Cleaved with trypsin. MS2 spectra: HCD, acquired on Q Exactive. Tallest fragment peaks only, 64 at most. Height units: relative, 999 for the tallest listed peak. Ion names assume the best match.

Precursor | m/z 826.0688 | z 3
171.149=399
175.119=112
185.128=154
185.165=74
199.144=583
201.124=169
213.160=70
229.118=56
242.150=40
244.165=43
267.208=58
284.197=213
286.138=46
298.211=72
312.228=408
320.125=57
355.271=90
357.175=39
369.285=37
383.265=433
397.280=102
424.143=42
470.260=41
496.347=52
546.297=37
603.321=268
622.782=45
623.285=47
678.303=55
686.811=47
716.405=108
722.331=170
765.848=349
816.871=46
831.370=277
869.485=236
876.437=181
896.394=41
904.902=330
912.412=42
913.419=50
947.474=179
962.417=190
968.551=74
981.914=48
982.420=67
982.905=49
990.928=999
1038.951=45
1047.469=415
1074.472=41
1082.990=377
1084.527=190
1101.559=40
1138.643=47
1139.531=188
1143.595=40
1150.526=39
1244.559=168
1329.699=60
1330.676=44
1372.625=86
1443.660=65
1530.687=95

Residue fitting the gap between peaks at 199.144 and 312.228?
A residue mass of 113.084, that of leucine or isoleucine (L/I), matches the observed gap of 113.084.

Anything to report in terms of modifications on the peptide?
Yes, the peptide is modified: carbamidomethylation on C13 and carbamidomethylation on C16.

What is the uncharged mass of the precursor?
2475.185 Da, from (m/z − 1.00728) × 3.

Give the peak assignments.
175.119 y1+; 546.297 y5+; 603.321 y6+; 716.405 y7+; 876.437 y8+; 947.474 y9+; 1084.527 y10+; 1244.559 y11+; 622.782 y11++; 1372.625 y12+; 686.811 y12++; 1443.660 y13+; 722.331 y13++; 1530.687 y14+; 765.848 y14++; 831.370 y15++; 904.902 y16++; 962.417 y17++; 990.928 y18++; 1047.469 y19++; 1082.990 y20++; 1139.531 y21++; 199.144 b2+; 312.228 b3+; 383.265 b4+; 496.347 b5+; 678.303 y12-NH3++; 896.394 y16-NH3++; 981.914 y18-H2O++; 982.420 y18-NH3++; 1038.951 y19-NH3++; 1074.472 y20-NH3++; 171.149 a2+; 355.271 a4+; 185.128 int(IA); 185.165 int(VI-CO); 213.160 int(VI); 242.150 int(ALG); 284.197 int(VIA); 286.138 int(LGD); 298.211 int(IAL); 320.125 int(GDF); 357.175 int(ALGD); 397.280 int(VIAL); 623.285 y11++ isotope

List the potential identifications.
VVIALGDFMSAQC(cam)HAC(cam)IGGTNVR - 99%

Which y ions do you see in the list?
y1, y5, y6, y7, y8, y9, y10, y11, y12, y13, y14, y15, y16, y17, y18, y19, y20 and y21.

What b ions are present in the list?
b2, b3, b4 and b5.

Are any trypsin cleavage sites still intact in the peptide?
The peptide contains none.